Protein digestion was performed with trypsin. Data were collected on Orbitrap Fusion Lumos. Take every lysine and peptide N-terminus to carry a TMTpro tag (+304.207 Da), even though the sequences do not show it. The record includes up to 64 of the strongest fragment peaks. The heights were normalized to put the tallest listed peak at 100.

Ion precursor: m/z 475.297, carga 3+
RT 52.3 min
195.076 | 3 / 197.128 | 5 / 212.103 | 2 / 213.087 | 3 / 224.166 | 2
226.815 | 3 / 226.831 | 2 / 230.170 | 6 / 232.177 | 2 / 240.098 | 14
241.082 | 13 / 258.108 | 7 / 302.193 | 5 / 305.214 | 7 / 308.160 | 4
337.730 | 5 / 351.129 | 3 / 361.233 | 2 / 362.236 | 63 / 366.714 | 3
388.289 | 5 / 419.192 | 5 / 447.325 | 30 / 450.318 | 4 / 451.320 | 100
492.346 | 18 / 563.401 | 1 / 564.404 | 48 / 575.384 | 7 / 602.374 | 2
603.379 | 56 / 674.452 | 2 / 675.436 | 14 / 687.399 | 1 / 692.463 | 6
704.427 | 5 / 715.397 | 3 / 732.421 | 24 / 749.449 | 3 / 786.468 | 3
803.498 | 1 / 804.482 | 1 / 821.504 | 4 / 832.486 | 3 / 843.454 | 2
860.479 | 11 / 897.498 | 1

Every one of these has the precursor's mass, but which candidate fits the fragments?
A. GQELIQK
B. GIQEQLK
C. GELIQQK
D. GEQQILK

Pick B, GIQEQLK.

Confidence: 0.99
Peak identities:
451.320 → y1
362.236 → b1
603.379 → b3
564.404 → y2
447.325 → a2
732.421 → b4
240.098 → int QE-18
675.436 → y3-17
860.479 → b5
575.384 → a3
305.214 → tag ion
258.108 → int QE
692.463 → y3
704.427 → a4
821.504 → y4
715.397 → b4-17
832.486 → a5
843.454 → b5-17
674.452 → y3-18
803.498 → y4-18
804.482 → y4-17